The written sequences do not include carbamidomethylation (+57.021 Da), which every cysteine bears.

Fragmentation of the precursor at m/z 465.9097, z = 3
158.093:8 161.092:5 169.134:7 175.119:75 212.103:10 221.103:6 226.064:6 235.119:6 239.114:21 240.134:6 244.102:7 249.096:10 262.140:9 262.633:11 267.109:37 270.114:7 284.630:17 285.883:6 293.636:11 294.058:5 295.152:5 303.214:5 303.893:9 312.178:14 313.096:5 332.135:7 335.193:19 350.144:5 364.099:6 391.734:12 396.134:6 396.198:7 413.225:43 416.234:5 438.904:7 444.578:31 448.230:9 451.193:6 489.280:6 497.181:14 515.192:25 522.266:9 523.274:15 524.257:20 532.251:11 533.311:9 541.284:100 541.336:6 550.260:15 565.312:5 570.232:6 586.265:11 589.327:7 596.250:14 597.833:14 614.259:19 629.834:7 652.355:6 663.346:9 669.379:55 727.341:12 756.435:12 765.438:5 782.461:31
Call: HEM[Oxidation]TVLKQTHR [high]
Elemental formula: C58H98N20O18S
Theoretical neutral mass: 1394.7089 Da
Precursor mass error: -1.1 ppm
Intensity explained: 77%
Observed mass: 1394.707 Da
Annotation: 541.284 -> y4+, 175.119 -> y1+, 669.379 -> y5+, 413.225 -> y3+, 267.109 -> b2+, 782.461 -> y6+, 444.578 -> p-CH4SO+++, 515.192 -> b4+, 239.114 -> a2+, 524.257 -> y4-NH3+, 335.193 -> y5++, 614.259 -> b5+, 550.260 -> b5-CH4SO+, 523.274 -> y4-H2O+, 597.833 -> y10-CH4SO++, 596.250 -> b5-H2O+, 312.178 -> y2+, 497.181 -> b4-H2O+, 727.341 -> b6+, 391.734 -> y6++, 262.633 -> y4-NH3++, 586.265 -> a5+, 249.096 -> b2-H2O+, 262.140 -> y4-H2O++, 663.346 -> b6-CH4SO+, 533.311 -> y9-CH4SO++, 158.093 -> y1-NH3+, 396.198 -> y3-NH3+, 629.834 -> y10++, 451.193 -> b4-CH4SO+, 652.355 -> y5-NH3+, 396.134 -> b3-H2O+, 350.144 -> b3-CH4SO+, 565.312 -> y9++, 765.438 -> y6-NH3+, 295.152 -> y2-NH3+

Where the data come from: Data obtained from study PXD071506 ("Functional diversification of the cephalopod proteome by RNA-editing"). Species listed for the study: Homo sapiens and Doryteuthis pealeii. Cleaved with trypsin. Acquisition details: instrument Orbitrap Exploris 480, fragmentation HCD.